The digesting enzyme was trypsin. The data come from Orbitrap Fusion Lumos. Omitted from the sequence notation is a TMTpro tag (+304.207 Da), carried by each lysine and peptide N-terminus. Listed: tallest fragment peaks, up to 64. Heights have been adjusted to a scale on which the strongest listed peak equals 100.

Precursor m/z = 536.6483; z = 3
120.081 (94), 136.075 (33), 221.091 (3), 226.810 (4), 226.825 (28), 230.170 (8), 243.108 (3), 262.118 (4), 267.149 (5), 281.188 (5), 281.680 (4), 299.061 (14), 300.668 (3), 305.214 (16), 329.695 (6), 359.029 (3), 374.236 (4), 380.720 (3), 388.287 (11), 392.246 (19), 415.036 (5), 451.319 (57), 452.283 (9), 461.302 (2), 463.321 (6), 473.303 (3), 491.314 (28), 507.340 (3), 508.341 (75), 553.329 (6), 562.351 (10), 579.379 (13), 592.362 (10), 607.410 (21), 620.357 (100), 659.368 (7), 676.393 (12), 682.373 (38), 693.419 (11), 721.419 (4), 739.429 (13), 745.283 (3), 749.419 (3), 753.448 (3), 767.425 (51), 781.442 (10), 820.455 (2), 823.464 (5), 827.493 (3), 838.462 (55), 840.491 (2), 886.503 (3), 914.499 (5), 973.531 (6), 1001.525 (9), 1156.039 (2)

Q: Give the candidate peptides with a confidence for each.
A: FTEVGYVGK
Confidence in the match: 99%

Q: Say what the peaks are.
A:
120.08,Imm-F
136.08,Imm-Y
221.09,int. GY
305.21,tag ion
451.32,y1
452.28,b1
491.31,y2-17
508.34,y2
553.33,b2
607.41,y3
682.37,b3
753.45,y4-17
781.44,b4
820.46,b5-18
827.49,y5
838.46,b5
973.53,a6
1001.53,b6

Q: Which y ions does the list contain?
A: y1, y2, y3 and y5.

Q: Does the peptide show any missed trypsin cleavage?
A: Zero missed sites.

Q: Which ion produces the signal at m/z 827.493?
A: Peak m/z 827.493 -> y5: the last 5 residues (GYVGK), charge 1+.